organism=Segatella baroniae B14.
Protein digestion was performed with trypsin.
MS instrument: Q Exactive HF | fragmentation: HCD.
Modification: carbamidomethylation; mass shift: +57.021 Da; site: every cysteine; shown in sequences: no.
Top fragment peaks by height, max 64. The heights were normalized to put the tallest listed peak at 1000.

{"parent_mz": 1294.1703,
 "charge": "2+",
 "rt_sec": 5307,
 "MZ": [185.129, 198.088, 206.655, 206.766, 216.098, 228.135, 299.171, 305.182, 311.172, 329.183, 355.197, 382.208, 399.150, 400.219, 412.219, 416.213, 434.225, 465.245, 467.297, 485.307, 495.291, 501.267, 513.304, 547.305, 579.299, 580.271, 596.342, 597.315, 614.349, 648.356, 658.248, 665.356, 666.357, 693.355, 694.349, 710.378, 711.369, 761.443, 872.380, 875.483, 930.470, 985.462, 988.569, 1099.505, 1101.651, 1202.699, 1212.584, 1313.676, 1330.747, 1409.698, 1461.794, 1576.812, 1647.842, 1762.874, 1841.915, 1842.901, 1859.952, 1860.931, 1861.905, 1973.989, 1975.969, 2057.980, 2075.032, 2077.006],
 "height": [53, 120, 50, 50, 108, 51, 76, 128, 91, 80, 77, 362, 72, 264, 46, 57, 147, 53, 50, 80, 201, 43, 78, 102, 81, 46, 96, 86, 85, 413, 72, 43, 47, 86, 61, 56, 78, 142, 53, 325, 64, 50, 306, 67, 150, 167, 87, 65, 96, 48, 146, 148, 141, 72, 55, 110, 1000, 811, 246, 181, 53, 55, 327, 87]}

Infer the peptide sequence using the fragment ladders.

The 2+ precursor at m/z 1294.1703 corresponds to a neutral mass of 2586.326 Da.

The y ladder begins at 19.018 (water plus a proton) and is read from the C-terminus:
y ion 305.182: +286.164 = a gap, not read here
y ion 434.225: +129.043 = E
y ion 547.305: +113.080 = L/I
y ion 648.356: +101.051 = T
y ion 761.443: +113.087 = L/I
y ion 875.483: +114.040 = N
y ion 988.569: +113.086 = L/I
y ion 1101.651: +113.082 = L/I
y ion 1202.699: +101.048 = T
y ion 1330.747: +128.048 = Q
y ion 1461.794: +131.047 = M
y ion 1576.812: +115.018 = D
y ion 1647.842: +71.030 = A
y ion 1762.874: +115.032 = D
y ion 1973.989: +211.115 = a gap (could be N + P, in either order)
y ion 2075.032: +101.043 = T
MH+ exceeds the last y ion by 512.30, corresponding to a gap, not read here

b ions in order from the N-terminus, measured from a proton (1.007):
b2 185.129: +184.122 = a gap (could be A + L/I, in either order)
b3 299.171: +114.042 = N
b4 400.219: +101.048 = T
b5 513.304: +113.085 = L/I
b6 614.349: +101.045 = T

Together the steps give {184.122}NTLT{211.115}DADMQTLLNLTLE{286.164}, with each open stretch written as its mass. Read L as L or I.

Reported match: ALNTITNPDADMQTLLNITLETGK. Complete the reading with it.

Gap 184.122 -> AL (184.121)
Gap 211.115 -> NP (211.096)
Gap 286.164 -> TGK (286.164)
The peptide's calculated mass is 2586.321 Da.

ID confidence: very strong
Annotated peaks:
m/z 185.129: b2
m/z 198.088: NT-H2O internal
m/z 216.098: NT internal
m/z 228.135: LN internal
m/z 299.171: b3
m/z 305.182: y3
m/z 311.172: LNT-H2O internal
m/z 329.183: LNT internal
m/z 382.208: b4-H2O
m/z 399.150: PDAD internal
m/z 400.219: b4
m/z 416.213: y4-H2O
m/z 434.225: y4
m/z 485.307: a5
m/z 495.291: b5-H2O
m/z 513.304: b5
m/z 547.305: y5
m/z 596.342: b6-H2O
m/z 597.315: b6-NH3
m/z 614.349: b6
m/z 648.356: y6
m/z 658.248: PDADMQ internal
m/z 710.378: b7-H2O
m/z 711.369: b7-NH3
m/z 761.443: y7
m/z 875.483: y8
m/z 930.470: y17++
m/z 988.569: y9
m/z 1101.651: y10
m/z 1202.699: y11
m/z 1330.747: y12
m/z 1461.794: y13
m/z 1576.812: y14
m/z 1647.842: y15
m/z 1762.874: y16
m/z 1841.915: y17-H2O
m/z 1842.901: y17-NH3
m/z 1859.952: y17
m/z 1973.989: y18
m/z 2057.980: y19-NH3
m/z 2075.032: y19